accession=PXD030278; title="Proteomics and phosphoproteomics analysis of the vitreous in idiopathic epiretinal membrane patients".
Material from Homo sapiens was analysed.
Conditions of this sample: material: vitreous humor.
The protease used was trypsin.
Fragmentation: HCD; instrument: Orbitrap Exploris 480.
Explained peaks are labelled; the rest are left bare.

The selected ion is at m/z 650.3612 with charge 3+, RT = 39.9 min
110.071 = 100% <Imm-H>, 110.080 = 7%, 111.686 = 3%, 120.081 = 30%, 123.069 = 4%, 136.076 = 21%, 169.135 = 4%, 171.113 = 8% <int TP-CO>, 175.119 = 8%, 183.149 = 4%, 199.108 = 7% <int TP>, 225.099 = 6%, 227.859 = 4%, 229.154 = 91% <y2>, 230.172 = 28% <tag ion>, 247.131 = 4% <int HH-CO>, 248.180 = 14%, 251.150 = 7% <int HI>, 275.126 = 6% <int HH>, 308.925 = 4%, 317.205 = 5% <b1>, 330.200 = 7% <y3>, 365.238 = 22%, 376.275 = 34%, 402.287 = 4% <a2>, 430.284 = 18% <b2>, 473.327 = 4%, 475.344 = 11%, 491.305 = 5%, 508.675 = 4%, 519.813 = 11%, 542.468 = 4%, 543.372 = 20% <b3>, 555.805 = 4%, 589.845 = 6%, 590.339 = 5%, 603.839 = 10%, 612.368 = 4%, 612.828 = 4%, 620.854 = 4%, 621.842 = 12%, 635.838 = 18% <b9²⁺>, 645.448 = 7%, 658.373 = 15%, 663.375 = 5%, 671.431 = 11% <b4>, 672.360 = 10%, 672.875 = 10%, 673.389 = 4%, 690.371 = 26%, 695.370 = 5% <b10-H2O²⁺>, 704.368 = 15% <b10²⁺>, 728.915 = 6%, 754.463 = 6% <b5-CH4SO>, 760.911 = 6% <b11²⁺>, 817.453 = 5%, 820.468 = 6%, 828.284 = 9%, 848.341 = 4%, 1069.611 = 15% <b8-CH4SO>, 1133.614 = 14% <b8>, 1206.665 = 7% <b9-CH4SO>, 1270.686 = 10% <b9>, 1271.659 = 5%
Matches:
* [TMT6plex]-SILQM[Oxidation]SLDHHIVTPL (99%)
Modifications: a TMT 6/10/11-plex tag on the N-terminus and oxidation on M5 | Share of listed intensity explained: 53% | Backbone bonds with an ion: 10 of 14 | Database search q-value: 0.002 | Neutral mass: 1948.062 Da | Peptide ends: one end was not made by the enzyme